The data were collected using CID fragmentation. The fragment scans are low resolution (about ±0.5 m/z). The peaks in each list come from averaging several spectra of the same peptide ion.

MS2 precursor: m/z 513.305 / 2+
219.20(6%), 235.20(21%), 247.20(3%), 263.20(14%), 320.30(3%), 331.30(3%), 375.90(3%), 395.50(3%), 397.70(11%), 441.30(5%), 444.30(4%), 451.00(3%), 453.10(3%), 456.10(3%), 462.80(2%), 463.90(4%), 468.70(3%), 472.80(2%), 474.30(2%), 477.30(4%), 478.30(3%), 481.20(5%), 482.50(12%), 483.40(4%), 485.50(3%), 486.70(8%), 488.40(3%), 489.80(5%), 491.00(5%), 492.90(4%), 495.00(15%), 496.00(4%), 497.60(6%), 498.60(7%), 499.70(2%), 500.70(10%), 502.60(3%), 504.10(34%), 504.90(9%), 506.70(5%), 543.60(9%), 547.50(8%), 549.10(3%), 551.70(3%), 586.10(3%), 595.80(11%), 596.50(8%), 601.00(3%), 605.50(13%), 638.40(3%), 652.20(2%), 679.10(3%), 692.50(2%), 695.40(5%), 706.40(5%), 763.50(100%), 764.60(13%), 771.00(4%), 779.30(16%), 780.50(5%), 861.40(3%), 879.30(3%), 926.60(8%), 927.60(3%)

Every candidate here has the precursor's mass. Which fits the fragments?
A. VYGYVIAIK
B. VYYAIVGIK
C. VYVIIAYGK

A

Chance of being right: 99%
Peak labels: 235.20 a2+, 263.20 b2+, 320.30 b3+, 331.30 y3+, 444.30 y4+, 504.10 precursor-H2O++, 543.60 y5+, 695.40 b6+, 763.50 y7+, 764.60 y7+ 13C, 926.60 y8+, 927.60 y8+ 13C